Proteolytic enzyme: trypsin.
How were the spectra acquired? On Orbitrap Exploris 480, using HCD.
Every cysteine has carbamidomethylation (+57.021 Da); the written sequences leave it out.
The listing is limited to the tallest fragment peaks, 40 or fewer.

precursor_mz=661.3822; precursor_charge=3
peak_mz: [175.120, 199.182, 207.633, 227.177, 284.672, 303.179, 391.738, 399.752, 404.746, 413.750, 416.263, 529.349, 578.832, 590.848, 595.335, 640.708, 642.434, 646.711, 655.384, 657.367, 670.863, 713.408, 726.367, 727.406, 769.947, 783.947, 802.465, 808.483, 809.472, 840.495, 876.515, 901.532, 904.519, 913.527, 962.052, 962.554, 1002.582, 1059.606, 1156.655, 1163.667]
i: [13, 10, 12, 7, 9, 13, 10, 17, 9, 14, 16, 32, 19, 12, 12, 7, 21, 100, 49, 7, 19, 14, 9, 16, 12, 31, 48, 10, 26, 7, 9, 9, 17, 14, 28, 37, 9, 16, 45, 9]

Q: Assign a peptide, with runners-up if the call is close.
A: RTRPTLTPGTVCILLAGR
Match probability: 0.99

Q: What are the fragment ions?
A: 175.120: y1; 199.182: int. IL-CO; 207.633: b3 2+; 227.177: int. IL; 303.179: y3; 404.746: b7-H2O 2+; 413.750: b7 2+; 416.263: y4; 529.349: y5; 578.832: y11 2+; 590.848: b11 2+; 595.335: b5-NH3; 642.434: y6; 655.384: prec-H2O 3+; 670.863: b12 2+; 727.406: b13 2+; 783.947: b14 2+; 802.465: y7; 808.483: b7-H2O; 809.472: b7-NH3; 840.495: b15 2+; 901.532: y8; 904.519: b17 2+; 913.527: y17 2+; 962.554: b9-H2O; 1002.582: y9; 1059.606: y10; 1156.655: y11; 1163.667: b11-NH3

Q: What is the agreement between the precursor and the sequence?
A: The error is -0.4 ppm relative to the theoretical m/z of 661.3824.

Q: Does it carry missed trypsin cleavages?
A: Yes, 1: after R1.